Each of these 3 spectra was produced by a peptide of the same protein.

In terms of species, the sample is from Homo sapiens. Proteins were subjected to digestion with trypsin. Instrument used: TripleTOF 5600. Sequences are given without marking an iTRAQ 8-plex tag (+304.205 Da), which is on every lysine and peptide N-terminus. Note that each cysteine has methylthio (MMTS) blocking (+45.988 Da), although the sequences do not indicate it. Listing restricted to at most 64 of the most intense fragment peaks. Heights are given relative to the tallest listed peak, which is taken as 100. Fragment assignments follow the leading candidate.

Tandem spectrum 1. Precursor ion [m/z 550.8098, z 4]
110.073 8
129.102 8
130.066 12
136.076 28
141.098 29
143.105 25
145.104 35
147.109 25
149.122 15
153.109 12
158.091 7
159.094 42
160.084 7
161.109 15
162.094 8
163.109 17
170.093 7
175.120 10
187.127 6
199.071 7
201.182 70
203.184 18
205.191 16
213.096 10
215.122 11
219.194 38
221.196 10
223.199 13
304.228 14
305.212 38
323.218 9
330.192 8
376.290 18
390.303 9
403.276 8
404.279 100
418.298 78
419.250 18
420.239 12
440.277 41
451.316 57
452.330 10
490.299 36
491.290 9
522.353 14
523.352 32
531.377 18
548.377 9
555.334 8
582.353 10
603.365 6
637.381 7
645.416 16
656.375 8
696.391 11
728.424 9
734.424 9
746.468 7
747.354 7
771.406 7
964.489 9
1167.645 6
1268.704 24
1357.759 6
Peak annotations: 451.316 y1 +K, 522.353 y2 +A, 637.381 y3 +D, 734.424 y4 +P, 1167.645 y7 +NRY, 1268.704 y8 +T, 418.298 b1 +L, 531.377 b2 +L, 645.416 b3 +N, 746.468 b4 +T, 390.303 a1, 136.076 imm Y, 159.094 imm W, 305.212 tag ion
Peptide matches:
#1 LLNTWTNRYPDAK - 0.90

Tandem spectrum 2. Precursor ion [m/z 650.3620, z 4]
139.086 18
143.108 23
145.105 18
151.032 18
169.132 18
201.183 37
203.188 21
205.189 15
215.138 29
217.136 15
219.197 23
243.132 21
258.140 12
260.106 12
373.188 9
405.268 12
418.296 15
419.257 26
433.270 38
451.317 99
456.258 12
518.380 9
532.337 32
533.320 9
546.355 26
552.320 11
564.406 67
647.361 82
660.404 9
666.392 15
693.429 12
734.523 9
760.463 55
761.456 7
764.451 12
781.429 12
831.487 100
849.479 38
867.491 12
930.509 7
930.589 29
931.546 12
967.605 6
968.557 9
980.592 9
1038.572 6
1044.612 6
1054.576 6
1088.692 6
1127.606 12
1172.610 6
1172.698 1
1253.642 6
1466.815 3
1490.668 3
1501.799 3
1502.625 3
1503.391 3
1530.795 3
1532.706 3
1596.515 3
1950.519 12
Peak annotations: 451.317 y1 +K, 781.429 y4 +DNT, 1054.576 y7 +SSV, 419.257 b1 +N, 532.337 b2 +L, 647.361 b3 +D, 760.463 b4 +L, 831.487 b5 +A, 1172.698 b8 +VLE, 373.188 int LMQ
Peptide matches:
#1 NLDLAVLELMQSSVDNTK - 0.99

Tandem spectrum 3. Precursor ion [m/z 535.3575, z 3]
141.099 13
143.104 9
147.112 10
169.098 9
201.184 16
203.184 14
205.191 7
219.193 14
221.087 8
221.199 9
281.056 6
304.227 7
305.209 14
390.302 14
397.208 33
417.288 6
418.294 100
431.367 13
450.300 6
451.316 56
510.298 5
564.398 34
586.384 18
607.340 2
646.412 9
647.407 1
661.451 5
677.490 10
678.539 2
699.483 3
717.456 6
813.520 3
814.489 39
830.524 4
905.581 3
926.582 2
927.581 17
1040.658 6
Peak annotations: 451.316 y1 +K, 564.398 y2 +I, 677.490 y3 +L, 905.581 y5 +DL, 418.294 b1 +I, 586.384 b3 +PA, 814.489 b5 +LD, 927.581 b6 +L, 1040.658 b7 +L, 390.302 a1, 169.098 int PA, 397.208 int PALD, 305.209 tag ion
Peptide matches:
#1 IPALDLLIK - 0.99

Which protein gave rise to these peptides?
DNA-dependent protein kinase catalytic subunit (PRKDC, P78527).